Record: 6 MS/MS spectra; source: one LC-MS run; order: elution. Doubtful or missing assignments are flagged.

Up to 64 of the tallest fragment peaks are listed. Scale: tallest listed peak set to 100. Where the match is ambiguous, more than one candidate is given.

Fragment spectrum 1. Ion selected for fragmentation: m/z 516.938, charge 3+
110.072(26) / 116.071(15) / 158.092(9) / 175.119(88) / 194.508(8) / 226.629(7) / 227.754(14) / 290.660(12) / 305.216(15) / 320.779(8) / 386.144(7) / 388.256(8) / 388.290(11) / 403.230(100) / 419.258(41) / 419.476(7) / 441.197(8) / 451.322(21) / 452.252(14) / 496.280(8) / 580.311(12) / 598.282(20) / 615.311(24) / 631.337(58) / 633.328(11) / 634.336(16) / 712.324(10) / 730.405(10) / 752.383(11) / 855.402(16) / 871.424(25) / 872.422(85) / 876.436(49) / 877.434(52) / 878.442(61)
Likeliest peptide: unassigned

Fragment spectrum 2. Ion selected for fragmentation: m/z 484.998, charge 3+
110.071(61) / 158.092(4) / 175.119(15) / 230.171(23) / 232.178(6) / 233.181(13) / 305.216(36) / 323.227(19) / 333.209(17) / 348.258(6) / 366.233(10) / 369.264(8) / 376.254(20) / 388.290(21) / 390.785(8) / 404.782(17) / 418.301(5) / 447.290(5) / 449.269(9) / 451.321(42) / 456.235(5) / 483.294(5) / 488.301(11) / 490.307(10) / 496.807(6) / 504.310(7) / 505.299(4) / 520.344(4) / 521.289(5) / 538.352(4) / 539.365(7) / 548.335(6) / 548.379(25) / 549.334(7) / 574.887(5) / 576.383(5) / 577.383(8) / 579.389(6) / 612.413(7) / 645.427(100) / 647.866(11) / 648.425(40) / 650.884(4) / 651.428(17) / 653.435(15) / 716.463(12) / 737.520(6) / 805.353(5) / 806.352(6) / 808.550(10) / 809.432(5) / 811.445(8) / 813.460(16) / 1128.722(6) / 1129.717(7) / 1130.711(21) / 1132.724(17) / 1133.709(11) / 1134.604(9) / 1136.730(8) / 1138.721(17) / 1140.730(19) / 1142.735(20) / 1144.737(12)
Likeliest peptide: no confident match

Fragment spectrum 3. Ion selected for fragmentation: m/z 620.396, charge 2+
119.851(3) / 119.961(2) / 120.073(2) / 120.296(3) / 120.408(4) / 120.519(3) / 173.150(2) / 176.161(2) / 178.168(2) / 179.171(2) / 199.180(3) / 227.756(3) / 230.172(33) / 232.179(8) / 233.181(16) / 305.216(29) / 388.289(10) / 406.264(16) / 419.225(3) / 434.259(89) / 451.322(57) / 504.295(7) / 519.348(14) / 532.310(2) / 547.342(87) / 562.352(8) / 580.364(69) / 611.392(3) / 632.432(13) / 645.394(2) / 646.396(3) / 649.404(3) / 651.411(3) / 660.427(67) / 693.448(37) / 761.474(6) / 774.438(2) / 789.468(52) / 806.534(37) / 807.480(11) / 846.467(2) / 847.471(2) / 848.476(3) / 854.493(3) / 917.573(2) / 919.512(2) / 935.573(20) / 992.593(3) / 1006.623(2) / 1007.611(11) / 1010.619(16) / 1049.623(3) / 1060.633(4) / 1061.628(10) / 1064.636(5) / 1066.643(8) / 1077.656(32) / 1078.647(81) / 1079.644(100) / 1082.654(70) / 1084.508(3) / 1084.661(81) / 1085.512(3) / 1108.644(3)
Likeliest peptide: no reliable match

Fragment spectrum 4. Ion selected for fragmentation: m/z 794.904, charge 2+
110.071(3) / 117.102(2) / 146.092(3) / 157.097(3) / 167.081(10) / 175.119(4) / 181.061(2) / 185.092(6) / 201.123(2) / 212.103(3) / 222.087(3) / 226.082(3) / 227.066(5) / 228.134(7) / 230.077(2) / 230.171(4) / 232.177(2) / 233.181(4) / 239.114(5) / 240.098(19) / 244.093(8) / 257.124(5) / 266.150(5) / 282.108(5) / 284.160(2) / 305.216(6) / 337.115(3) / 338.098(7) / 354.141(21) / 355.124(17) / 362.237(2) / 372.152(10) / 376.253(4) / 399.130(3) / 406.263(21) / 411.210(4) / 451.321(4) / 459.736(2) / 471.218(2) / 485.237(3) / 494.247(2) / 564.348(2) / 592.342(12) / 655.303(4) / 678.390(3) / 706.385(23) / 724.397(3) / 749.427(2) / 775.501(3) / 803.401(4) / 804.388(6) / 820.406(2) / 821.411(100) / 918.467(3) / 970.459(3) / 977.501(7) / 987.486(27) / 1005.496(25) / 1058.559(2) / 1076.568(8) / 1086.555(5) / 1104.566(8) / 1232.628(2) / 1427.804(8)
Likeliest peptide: none found

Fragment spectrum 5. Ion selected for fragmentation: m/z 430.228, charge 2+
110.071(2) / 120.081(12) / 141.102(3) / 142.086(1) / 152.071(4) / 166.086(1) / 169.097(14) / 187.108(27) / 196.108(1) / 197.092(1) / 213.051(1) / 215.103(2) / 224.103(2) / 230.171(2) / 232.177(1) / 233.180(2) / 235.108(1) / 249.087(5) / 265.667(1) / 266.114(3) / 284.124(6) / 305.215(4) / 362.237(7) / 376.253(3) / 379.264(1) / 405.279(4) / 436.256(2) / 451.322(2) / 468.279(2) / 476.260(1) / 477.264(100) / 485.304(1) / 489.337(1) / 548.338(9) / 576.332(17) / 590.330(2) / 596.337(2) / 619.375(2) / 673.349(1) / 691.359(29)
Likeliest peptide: unidentified

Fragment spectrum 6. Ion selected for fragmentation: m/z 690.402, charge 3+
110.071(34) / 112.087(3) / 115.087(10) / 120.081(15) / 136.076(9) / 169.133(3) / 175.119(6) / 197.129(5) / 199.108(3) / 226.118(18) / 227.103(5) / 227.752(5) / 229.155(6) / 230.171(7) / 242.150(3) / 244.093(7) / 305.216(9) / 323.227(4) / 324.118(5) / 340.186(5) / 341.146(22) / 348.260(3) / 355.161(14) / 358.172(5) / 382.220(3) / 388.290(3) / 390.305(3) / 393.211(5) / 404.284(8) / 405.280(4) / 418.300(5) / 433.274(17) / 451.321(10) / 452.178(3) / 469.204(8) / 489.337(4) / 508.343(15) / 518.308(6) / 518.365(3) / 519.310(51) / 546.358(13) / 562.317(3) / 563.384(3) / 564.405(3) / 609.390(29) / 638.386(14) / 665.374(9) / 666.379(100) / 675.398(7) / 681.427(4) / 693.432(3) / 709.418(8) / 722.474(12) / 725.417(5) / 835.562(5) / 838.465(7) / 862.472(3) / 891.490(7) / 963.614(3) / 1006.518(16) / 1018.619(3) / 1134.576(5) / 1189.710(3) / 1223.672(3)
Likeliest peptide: unknown

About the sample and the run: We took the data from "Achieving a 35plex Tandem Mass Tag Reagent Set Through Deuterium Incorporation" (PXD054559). Sample from Homo sapiens. The study extends TMTpro isobaric tagging to a 35-plex set by adding deuterium-containing reporter variants, normalising non-deuterated and deuterated channels as separate sub-plexes joined by a bridge channel. The approach was applied to compare protein expression between human cell lines and to a cysteine chemoproteomics experiment for compounds binding Pin1 cysteine-113. Conditions of this sample: material: cells. Digestion was done with trypsin. Fragmentation by HCD.